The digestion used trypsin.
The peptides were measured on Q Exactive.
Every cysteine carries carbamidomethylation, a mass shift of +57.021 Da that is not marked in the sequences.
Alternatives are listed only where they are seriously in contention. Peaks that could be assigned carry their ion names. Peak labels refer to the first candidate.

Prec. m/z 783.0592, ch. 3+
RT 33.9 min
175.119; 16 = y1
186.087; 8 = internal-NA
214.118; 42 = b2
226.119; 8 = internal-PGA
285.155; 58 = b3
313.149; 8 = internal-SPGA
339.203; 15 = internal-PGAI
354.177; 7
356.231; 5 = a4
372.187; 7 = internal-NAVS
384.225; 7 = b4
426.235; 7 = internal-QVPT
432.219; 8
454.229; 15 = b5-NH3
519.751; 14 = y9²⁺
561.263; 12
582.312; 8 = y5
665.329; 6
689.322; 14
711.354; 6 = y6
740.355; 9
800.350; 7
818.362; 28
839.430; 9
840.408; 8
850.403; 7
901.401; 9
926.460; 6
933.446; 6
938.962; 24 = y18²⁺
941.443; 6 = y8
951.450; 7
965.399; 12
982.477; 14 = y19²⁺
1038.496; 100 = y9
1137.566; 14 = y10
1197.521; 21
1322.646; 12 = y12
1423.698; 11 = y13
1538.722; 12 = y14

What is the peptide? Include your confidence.
VNAVSPGAIDTGQVPTEEAQAHR
How sure: secure
Lower-ranked matches: none

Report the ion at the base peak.
The signal at m/z 1038.496 is annotated y9: the last 9 residues (PTEEAQAHR), charge 1+.

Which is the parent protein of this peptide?
Short-chain dehydrogenase/reductase (FRAAL6318, Q0RC86), residues 162 to 184.

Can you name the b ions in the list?
b2, b3 and b4.